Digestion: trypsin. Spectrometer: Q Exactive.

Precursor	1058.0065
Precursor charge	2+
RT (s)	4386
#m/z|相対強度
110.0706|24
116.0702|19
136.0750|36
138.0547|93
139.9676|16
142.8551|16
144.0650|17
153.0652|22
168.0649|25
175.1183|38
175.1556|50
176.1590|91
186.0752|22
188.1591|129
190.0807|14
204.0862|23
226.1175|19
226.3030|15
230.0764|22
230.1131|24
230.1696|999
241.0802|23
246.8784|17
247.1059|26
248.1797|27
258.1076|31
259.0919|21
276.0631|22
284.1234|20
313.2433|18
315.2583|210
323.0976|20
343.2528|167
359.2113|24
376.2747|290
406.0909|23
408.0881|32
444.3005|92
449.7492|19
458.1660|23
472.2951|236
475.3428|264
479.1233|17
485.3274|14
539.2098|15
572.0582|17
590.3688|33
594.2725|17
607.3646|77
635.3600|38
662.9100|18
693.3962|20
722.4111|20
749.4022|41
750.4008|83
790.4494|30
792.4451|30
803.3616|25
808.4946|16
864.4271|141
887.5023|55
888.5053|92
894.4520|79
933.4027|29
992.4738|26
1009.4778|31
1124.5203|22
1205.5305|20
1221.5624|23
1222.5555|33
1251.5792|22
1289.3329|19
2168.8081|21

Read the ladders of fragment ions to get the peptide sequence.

Taking the precursor at m/z 1058.0065 with its charge of 2+, we get a neutral mass of 2113.998 Da.

y series, C-terminal end first, starting from the mass of water plus a proton (19.018):
y1 376.2747: +357.2569 = K(+229.16)
y2 475.3428: +99.0681 = V
y3 590.3688: +115.0260 = D
y4 750.4008: +160.0320 = C(+57.02)
y6 894.4520: +144.0512 = a mass that would fit G + S
y7 1009.4778: +115.0258 = D
y9 1251.5792: +242.1014 = a mass that would fit N + Q
Intact peptide (MH+) less the final y ion: 863.43 = a gap of unknown composition

b ladder from the N-terminus, baseline proton = 1.007:
b1 343.2528: +342.2455 = L/I with the terminal +229.16
b2 472.2951: +129.0423 = E
b3 635.3600: +163.0649 = Y
b4 749.4022: +114.0422 = N
b5 864.4271: +115.0249 = D
b? 1221.5624: +357.1353 = a gap of unknown composition

These steps get as far as [+229.1629]-LEYND(242.1014 Da)D(144.0512 Da)C[+57.0215]DVK[+229.1629], leaving the gaps open. L stands for leucine or isoleucine, which have the same mass.

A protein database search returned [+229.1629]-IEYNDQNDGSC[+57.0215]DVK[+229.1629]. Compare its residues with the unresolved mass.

242.1014 Da is QN, whose residues add up to 242.102.
144.0512 Da is GS, whose residues add up to 144.053.
Total: 2113.999 Da calculated, 2113.998 Da from the precursor.

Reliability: 99%
Peak identities: 136.0750 imm. Y, 230.0764 int. ND, 230.1696 whole tag, 276.0631 int. C[+57.0215]D, 315.2583 a1, 343.2528 b1, 376.2747 y1, 444.3005 a2, 472.2951 b2, 475.3428 y2, 590.3688 y3, 607.3646 a3, 635.3600 b3, 749.4022 b4, 750.4008 y4, 864.4271 b5, 894.4520 y6, 1009.4778 y7, 1221.5624 b8, 1222.5555 b8 iso1, 1251.5792 y9